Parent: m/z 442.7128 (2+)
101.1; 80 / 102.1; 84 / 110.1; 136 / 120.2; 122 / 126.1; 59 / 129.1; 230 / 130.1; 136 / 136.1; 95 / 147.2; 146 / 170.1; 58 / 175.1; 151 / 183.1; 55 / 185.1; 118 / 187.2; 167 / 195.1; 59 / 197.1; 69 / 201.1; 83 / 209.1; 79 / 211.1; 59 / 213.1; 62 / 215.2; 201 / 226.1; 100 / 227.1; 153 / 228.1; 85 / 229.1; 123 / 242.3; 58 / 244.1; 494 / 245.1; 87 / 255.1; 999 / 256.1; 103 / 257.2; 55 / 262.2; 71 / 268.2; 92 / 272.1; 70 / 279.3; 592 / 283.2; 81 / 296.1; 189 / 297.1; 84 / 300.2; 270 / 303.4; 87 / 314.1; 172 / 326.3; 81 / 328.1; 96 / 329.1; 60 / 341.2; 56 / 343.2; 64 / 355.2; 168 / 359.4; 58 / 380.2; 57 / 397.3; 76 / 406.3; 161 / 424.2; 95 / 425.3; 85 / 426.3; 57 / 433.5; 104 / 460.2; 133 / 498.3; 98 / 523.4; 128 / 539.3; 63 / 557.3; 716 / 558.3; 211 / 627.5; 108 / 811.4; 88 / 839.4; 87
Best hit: C[Nethylmaleimide]VPSEPK
Certainty: 99%
Close rivals: -
Elemental formula: C38H61N9O13S
Theoretical neutral mass: 883.4110 Da
Intensity explained: 39%
Cleavages seen: 4 of 6
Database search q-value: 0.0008
Annotation: 129.1 y1-H2O; 147.2 y1; 201.1 a1; 226.1 y2-H2O; 227.1 y2-NH3; 244.1 y2; 279.3 y5++; 300.2 a2; 328.1 b2; 355.2 y3-H2O; 397.3 a3; 460.2 y4; 539.3 y5-H2O; 557.3 y5; 558.3 y5 isotope

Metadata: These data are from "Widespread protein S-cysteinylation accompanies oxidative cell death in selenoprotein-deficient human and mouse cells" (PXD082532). Species in the dataset: Homo sapiens and Mus musculus. The study asks whether disrupting selenocysteine metabolism upstream of GPX4 drives oxidative cell death, measuring protein S-cysteinylation. PSTK-knockout human HT-1080 cells and Txnrd1-knockout mouse Pfa1 cells were treated with or without buthionine sulfoximine to deplete glutathione, in the presence of liproxstatin-1, and cysteinylated, NEM-capped and unmodified cysteines were quantified in the same run. Sample conditions: extract: in-gel tryptic digest. Proteins were digested with trypsin. The spectra come from Orbitrap Fusion Lumos, and fragmentation was by HCD. The fragment scans are low resolution (about ±0.5 m/z).